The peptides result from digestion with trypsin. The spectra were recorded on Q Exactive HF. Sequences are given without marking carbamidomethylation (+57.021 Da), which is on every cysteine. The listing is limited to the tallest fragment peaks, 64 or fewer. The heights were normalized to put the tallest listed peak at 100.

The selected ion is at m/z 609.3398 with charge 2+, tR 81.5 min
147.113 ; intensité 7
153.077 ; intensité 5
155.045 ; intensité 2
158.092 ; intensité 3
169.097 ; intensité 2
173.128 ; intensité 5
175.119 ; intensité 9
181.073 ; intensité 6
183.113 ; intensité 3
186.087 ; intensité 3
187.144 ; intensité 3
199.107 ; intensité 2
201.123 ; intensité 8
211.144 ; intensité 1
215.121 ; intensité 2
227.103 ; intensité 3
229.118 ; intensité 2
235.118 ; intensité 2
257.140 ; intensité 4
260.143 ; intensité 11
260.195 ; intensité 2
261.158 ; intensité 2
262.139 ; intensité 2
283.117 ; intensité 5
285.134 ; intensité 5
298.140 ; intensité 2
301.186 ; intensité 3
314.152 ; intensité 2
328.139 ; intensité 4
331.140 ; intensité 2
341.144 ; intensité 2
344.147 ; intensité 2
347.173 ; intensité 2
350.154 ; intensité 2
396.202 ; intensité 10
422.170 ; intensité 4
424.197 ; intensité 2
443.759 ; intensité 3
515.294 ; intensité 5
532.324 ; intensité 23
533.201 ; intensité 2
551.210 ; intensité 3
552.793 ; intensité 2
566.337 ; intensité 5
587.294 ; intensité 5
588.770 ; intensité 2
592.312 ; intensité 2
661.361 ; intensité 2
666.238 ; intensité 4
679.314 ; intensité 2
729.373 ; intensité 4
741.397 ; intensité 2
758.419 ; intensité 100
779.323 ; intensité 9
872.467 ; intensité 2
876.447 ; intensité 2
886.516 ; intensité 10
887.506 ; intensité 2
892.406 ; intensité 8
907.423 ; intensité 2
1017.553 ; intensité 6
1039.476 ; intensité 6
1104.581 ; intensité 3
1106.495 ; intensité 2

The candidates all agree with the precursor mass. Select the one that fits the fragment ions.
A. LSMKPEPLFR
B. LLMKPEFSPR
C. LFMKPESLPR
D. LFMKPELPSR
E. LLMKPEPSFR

Choice A, LSMKPEPLFR. b and y ions with a match: 10 for A, 3 for B, 4 for C, 4 for D and 3 for E.

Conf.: 99%
Peak annotations:
* 158.092 = y1-17
* 173.128 = a2
* 175.119 = y1
* 183.113 = b2-18
* 199.107 = int(PE-28)
* 201.123 = b2
* 211.144 = int(PL)
* 227.103 = int(PE)
* 260.143 = int(MK)
* 261.158 = int(LF)
* 314.152 = b3-18
* 347.173 = int(SMK)
* 443.759 = y7^2
* 515.294 = y4-17
* 532.324 = y4
* 552.793 = y9^2
* 661.361 = y5
* 741.397 = y6-17
* 758.419 = y6
* 886.516 = y7
* 1017.553 = y8
* 1104.581 = y9